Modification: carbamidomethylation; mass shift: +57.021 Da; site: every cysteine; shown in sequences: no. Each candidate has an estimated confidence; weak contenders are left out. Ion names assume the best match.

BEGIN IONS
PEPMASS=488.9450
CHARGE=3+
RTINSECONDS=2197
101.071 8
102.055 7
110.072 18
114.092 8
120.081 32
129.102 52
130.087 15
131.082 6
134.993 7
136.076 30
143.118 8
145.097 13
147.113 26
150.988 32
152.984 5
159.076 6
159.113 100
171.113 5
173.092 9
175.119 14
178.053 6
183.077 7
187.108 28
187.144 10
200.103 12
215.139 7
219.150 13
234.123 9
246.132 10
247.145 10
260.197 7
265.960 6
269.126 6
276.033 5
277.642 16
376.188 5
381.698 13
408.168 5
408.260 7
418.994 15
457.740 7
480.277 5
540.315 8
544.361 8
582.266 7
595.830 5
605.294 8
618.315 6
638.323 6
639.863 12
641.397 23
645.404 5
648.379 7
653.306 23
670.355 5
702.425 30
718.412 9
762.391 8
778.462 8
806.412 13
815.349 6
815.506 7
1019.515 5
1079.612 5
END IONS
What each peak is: 147.113 (y1), 260.197 (y2), 641.397 (y6), 778.462 (y7), 1079.612 (y10), 540.315 (y10++), 639.863 (y12++), 187.108 (b2), 129.102 (y1-H2O), 130.087 (y1-NH3), 595.830 (y11-NH3++), 806.412 (b8-H2O), 159.113 (a2), 101.071 (imm Q), 110.072 (imm H)
Best candidate: SVAQTSLHPANVIK - 90%
PTMs: none; Formula: C64H109N19O20; Theoretical neutral mass: 1463.8096 Da; Mass error: +2.4 ppm; Explained intensity: 40%; Bond coverage: 6 of 13; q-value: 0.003; Protein match: Mitochondrial carrier protein PET8 (Esi_0000_0386, D8LBD1); Residues: 139-152; Measured neutral mass: 1463.813 Da; Residues the ladder does not order: S1-V2, A3-Q4, T5-L7, P9-V12

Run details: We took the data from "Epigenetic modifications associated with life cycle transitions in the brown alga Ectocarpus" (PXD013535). The sample analysed here came from Ectocarpus siliculosus. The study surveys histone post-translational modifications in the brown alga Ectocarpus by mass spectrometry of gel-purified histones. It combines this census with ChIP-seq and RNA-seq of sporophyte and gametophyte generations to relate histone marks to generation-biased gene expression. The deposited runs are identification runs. Conditions of this sample: strain: Ec32; material: histones from isolated nuclei; extract: acid-extracted histones, SDS-PAGE gel band, protease digest. Protease used: trypsin. The measurements used Q Exactive HF-X as the mass spectrometer and HCD for fragmentation.